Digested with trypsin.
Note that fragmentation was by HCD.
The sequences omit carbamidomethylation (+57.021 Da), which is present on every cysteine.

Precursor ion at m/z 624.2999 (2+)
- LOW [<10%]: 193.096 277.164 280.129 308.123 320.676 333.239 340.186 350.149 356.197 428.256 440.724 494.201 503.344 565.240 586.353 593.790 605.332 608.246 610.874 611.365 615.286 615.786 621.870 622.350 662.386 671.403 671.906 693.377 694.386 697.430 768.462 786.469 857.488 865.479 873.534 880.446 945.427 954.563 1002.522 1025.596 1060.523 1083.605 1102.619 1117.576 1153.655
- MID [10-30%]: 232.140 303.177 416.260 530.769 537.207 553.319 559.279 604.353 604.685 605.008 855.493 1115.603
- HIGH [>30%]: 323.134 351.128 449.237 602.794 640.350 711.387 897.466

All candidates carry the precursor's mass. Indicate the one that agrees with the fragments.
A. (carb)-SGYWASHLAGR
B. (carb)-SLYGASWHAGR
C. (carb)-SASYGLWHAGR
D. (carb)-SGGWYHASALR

Answer: A

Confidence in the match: confident, 99%
Ion assignments: 232.14: y2 +GR, 303.18: y3 +A, 416.26: y4 +L, 553.32: y5 +H, 277.16: y5(2+), 640.35: y6 +S, 320.68: y6(2+), 711.39: y7 +A, 356.20: y7(2+), 897.47: y8 +W, 449.24: y8(2+), 1060.52: y9 +Y, 530.77: y9(2+), 559.28: y10(2+) +G, 351.13: b3 +(carb)-SGY, 537.21: b4 +W, 608.25: b5 +A, 945.43: b8 +SHL, 693.38: y7-H2O, 880.45: y8-NH3, 440.72: y8-NH3(2+), 323.13: a3, 615.29: parent-H2O(2+), 615.79: parent-NH3(2+), 350.15: int YW